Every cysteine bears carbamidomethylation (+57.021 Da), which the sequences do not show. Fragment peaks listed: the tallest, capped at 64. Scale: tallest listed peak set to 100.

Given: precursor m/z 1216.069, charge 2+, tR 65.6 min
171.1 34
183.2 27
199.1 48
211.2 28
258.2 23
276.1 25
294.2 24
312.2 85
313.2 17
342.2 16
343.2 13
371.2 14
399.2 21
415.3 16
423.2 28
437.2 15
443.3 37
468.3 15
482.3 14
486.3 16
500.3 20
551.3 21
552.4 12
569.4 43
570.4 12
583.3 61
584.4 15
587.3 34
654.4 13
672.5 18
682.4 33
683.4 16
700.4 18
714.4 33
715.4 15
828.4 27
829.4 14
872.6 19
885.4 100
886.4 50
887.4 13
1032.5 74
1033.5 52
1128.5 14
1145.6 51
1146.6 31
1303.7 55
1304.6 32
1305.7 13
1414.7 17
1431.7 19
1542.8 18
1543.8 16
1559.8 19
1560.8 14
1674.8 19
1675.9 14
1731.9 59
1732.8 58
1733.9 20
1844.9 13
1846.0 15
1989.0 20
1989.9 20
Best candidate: TPIMGSIGDQQSALFGNMCFEK
ID confidence: very high, 99%
Competing matches: none
Modifications: only the fixed ones
Explained intensity: 85%
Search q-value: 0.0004
Observed mass: 2430.123 Da
Peak assignments:
a2 171.1
b2 199.1
y2-H2O 258.2
y2 276.1
b3-H2O 294.2
b3 312.2
a4 415.3
y3 423.2
b4 443.3
b5-H2O 482.3
b5 500.3
b6-H2O 569.4
b6-H2O M+1 570.4
y4 583.3
y4 M+1 584.4
b6 587.3
a7 672.5
b7-H2O 682.4
b7-H2O M+1 683.4
b7 700.4
y5 714.4
y5 M+1 715.4
y6 828.4
y6 M+1 829.4
b9 872.6
y7 885.4
y7 M+1 886.4
y8 1032.5
y8 M+1 1033.5
b11 or y9-NH3 1128.5
y9 1145.6
y9 M+1 1146.6
y11 1303.7
y11 M+1 1304.6
y12-NH3 1414.7
y12 1431.7
y13-NH3 1542.8
y13-NH3 M+1 1543.8
y13 1559.8
y13 M+1 1560.8
y14 1674.8
y14 M+1 1675.9
y15 1731.9
y15 M+1 1732.8
y16 1844.9
y16 M+1 1846.0
y18 1989.0
y18 M+1 1989.9

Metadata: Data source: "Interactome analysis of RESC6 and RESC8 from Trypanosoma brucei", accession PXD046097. Species of origin: Trypanosoma brucei. Experimental condition: strain: procyclic form 29-13; material: mitochondrial extract; extract: streptavidin pulldown of biotinylated proteins; genotype: parental (no TurboID). Protease used: trypsin. The instrument in this experiment was Orbitrap Fusion Lumos; ions were fragmented by HCD. Low-resolution MS/MS; allow 0.5 m/z on fragment masses.